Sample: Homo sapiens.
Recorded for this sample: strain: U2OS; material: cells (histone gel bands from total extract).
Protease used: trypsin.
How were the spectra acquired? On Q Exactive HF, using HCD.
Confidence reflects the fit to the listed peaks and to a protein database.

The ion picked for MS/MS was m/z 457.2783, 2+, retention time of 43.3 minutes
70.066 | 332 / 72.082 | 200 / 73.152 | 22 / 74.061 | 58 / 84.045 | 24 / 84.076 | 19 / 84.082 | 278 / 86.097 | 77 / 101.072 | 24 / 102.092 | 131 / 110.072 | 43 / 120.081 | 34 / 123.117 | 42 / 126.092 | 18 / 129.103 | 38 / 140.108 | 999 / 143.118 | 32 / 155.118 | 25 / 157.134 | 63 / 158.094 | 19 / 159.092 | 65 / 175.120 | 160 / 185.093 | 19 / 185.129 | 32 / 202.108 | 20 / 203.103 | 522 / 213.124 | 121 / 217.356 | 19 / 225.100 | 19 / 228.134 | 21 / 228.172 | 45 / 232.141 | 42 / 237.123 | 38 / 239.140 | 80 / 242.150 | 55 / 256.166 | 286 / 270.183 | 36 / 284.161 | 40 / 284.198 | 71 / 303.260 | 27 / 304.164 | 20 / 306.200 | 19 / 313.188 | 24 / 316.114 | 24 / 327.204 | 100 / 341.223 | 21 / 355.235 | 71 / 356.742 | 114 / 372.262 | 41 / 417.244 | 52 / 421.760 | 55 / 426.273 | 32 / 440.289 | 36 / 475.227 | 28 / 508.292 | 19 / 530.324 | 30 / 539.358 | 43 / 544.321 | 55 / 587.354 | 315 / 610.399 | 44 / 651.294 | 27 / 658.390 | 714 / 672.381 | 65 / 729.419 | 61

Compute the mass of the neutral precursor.
912.542 Da [(m/z − 1.00728) × 2].

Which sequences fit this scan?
{"AK[Propionyl]AGLLER": "highly likely"}

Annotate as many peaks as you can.
- imm. E-H2O, 84.045
- imm. L/I, 86.097
- y1-NH3, 158.094
- y1, 175.120
- a2, 228.172
- b2-NH3, 239.140
- int. AGL, 242.150
- b2, 256.166
- int. GLL, 284.198
- y2, 304.164
- int. K[Propionyl]AG, 313.188
- b3, 327.204
- int. AGLL, 355.235
- y3, 417.244
- y7^2, 421.760
- int. K[Propionyl]AGL, 426.273
- y5, 587.354
- b6, 610.399
- y6, 658.390